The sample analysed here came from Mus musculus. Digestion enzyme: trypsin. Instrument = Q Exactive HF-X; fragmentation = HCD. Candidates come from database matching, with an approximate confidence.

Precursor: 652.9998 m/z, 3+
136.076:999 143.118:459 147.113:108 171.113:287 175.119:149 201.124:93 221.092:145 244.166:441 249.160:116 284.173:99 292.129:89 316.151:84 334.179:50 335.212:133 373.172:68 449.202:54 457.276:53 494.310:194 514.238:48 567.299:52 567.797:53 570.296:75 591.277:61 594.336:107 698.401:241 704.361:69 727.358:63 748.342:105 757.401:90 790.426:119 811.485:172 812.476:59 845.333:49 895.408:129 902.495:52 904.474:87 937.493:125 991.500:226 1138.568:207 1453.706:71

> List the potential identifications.
VAYGIDSLFSFYHNVPK - 99%

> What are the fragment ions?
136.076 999 Y immonium
143.118 459 a2
147.113 108 y1
171.113 287 b2
175.119 149 ?
201.124 93 internal SL
221.092 145 internal YG
244.166 441 y2
249.160 116 ?
284.173 99 ?
292.129 89 internal AYG
316.151 84 internal IDS
334.179 50 b3
335.212 133 ?
373.172 68 internal GIDS
449.202 54 internal YGID
457.276 53 y4
494.310 194 ?
514.238 48 internal YHNV
567.299 52 ?
567.797 53 ?
570.296 75 ?
591.277 61 ?
594.336 107 y5
698.401 241 ?
704.361 69 ?
727.358 63 y12++
748.342 105 ?
757.401 90 y6
790.426 119 ?
811.485 172 ?
812.476 59 ?
845.333 49 ?
895.408 129 ?
902.495 52 ?
904.474 87 y7
937.493 125 ?
991.500 226 y8
1138.568 207 y9
1453.706 71 y12

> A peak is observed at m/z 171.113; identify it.
That's b2 at m/z 171.113, in other words the first 2 residues (VA), charge 1+.

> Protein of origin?
Actin-related protein 5 (Actr5, Q80US4), residues 161 to 177.